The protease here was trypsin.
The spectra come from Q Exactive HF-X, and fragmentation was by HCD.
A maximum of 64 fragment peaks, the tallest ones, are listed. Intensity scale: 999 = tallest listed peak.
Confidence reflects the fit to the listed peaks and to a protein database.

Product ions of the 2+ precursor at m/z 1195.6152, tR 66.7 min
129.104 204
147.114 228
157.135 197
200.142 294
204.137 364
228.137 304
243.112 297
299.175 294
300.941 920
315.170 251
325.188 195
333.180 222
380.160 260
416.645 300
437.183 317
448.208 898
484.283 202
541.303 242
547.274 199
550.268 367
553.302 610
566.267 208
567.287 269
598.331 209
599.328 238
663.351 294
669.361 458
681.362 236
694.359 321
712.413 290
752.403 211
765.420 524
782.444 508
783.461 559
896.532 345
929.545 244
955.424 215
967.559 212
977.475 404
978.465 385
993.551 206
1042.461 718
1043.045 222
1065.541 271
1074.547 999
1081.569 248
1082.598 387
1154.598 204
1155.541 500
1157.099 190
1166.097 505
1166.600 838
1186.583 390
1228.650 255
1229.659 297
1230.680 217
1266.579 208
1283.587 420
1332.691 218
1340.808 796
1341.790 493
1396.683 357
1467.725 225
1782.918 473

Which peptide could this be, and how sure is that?
QNPGGLLDQALQLSNM(+15.99)FVDEGK
How sure: high, 90%

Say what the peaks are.
129.104 y1-H2O | 147.114 y1 | 204.137 y2 | 228.137 int(GGL) | 243.112 b2 | 315.170 y3-H2O | 325.188 int(PGGL) | 333.180 y3 | 380.160 b4-NH3 | 437.183 b5-NH3 | 448.208 y4 | 547.274 y5 | 550.268 b6-NH3 | 553.302 int(PGGLLD) | 567.287 b6 | 663.351 b7-NH3 | 694.359 y6 | 955.424 y8 | 977.475 b10-NH3 | 978.465 y9-CH4SO | 1042.461 y9 | 1065.541 y20-H2O++ | 1074.547 y20++ | 1155.541 y10 | 1186.583 precursor-H2O++ | 1266.579 y11-NH3 | 1283.587 y11 | 1332.691 y12-CH4SO | 1396.683 y12 | 1467.725 y13

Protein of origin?
S41 family peptidase (RAK27_17835, A0AAW9JUJ5, Carnobacterium maltaromaticum), residues 264 to 285.

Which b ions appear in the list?
b2 and b6.

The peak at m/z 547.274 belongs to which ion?
You are looking at y5 at m/z 547.274, which corresponds to the last 5 residues (VDEGK), charge 1+.